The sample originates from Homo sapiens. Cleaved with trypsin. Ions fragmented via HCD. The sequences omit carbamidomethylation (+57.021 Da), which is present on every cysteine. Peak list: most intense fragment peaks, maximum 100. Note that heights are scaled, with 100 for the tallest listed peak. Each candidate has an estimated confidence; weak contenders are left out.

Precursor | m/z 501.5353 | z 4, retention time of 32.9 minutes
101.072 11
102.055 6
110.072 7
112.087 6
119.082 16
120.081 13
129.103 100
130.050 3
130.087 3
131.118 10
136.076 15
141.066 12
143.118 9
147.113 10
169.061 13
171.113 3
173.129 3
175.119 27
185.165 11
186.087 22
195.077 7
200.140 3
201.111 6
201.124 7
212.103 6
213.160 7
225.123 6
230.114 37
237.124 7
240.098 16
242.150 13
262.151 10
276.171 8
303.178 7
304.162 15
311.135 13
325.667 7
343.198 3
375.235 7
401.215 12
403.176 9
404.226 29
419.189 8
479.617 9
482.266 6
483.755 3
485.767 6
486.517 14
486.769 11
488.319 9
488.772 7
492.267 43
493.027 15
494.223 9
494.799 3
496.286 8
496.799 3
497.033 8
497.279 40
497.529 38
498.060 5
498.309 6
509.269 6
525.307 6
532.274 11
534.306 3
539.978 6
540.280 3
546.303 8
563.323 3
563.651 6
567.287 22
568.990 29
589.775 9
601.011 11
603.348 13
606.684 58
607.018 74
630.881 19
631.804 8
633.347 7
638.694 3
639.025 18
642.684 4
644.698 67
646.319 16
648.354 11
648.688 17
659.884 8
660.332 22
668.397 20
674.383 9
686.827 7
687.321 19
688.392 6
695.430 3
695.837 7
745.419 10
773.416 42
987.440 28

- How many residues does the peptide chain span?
  Number of residues: 17.

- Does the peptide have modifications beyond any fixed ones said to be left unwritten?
  The answer is no.

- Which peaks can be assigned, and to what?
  {"y1": 175.12, "y2": 303.18, "y3": 404.23, "y4": 567.29, "y9++": 540.28, "y13+++": 539.98, "y14+++": 568.99, "y15+++": 606.68, "y16+++": 644.70, "b2": 186.09, "b12++": 668.40, "b13+++": 479.62, "y5-H2O++": 325.67, "b2-NH3": 169.06, "b5-NH3": 482.27, "b12-NH3++": 659.88, "precursor-H2O++++": 497.03, "precursor-NH3++++": 497.28, "internal TYTQ": 494.22, "Q immonium": 101.07, "E immonium": 102.06, "R-NH3 immonium": 112.09, "Y immonium": 136.08, "precursor-NH3++++ isotope": 497.53, "y15+++ isotope": 607.02}

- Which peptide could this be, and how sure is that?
  ANLSLLRRPGEKTYTQR, very high

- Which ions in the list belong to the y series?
  y1, y2, y3, y4, y9, y13, y14, y15 and y16.

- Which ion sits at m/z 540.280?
  That peak, m/z 540.280, is y9++: the last 9 residues (PGEKTYTQR), charge 2+.